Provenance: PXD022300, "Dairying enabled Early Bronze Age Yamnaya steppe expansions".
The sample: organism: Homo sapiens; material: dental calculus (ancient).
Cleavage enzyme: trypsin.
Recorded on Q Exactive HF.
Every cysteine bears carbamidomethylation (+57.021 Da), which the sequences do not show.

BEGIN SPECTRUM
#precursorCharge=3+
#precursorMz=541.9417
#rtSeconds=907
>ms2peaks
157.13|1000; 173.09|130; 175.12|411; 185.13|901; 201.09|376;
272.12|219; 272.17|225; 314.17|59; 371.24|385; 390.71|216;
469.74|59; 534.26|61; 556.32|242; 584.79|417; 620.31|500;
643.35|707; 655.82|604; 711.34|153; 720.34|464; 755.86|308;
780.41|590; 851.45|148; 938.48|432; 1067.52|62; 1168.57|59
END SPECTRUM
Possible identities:
1. LAEAATESAHSGQPVR: 0.99
PTMs: none
Precursor error: +1.2 ppm
Share of listed intensity explained: 97%
Bond coverage: 13 of 15
Measured neutral mass: 1622.803 Da
Order not shown by the fragments: G12-Q13, P14-V15
Fragment assignments:
mz,ion
157.13,a(2)
173.09,int. AT
175.12,y(1)
185.13,b(2)
201.09,int. AE
272.12,int. AEA
314.17,b(3)
371.24,y(3)
390.71,y(7)^2
469.74,y(9)^2
534.26,y(10)^2
556.32,y(5)
584.79,y(11)^2
620.31,y(12)^2
643.35,y(6)
655.82,y(13)^2
711.34,y(14)-H2O^2
720.34,y(14)^2
755.86,y(15)^2
780.41,y(7)
851.45,y(8)
938.48,y(9)
1067.52,y(10)
1168.57,y(11)